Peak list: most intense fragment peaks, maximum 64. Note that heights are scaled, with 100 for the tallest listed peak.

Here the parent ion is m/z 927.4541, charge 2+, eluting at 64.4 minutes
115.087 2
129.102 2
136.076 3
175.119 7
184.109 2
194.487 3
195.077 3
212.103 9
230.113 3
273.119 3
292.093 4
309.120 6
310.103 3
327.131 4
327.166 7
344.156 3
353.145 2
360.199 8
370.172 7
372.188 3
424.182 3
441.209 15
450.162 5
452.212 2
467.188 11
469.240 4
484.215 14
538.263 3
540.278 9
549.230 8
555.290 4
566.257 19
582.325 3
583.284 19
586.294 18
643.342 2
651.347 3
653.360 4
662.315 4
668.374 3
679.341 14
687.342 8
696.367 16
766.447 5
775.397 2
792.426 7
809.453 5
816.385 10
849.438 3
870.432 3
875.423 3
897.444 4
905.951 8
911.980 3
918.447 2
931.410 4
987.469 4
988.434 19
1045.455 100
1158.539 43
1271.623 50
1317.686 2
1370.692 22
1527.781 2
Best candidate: NPDR[+0.9840]VLIGGDETPEGQR - 99%
Calculated mass: 1852.8915 Da; Error: +1.1 ppm; Bond coverage: 14 of 16; Protein: UDP-glucose 6-dehydrogenase (UGDH, O60701); Protein positions: 174-190; Order not fixed by the main ion series: P13-E14, G15-Q16
Explained peaks: y_1+ = 175.12 | a_2+ = 184.11 | b_2-NH3+ = 195.08 | b_2+ = 212.10 | int(DR[+0.9840]) = 273.12 | b_3-H2O+ = 309.12 | b_3-NH3+ = 310.10 | b_3+ = 327.13 | y_3+ = 360.20 | int(PDR[+0.9840]) = 370.17 | int(DR[+0.9840]V) = 372.19 | b_4-NH3+ = 467.19 | int(PDR[+0.9840]V) = 469.24 | b_4+ = 484.22 | a_5+ = 555.29 | b_5-NH3+ = 566.26 | int(PDR[+0.9840]VL) = 582.33 | b_5+ = 583.28 | y_5+ = 586.29 | a_6+ = 668.37 | b_6-NH3+ = 679.34 | y_6+ = 687.34 | b_6+ = 696.37 | b_7-NH3+ = 792.43 | b_7+ = 809.45 | y_7+ = 816.39 | y_16++ = 870.43 | precursor-H2O++ = 918.45 | y_8+ = 931.41 | y_9+ = 988.43 | y_10+ = 1045.46 | y_11+ = 1158.54 | y_12+ = 1271.62 | y_13+ = 1370.69 | y_14+ = 1527.78

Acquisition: Sample organism: Homo sapiens. Protein digestion was performed with trypsin. How were the ions fragmented? By HCD.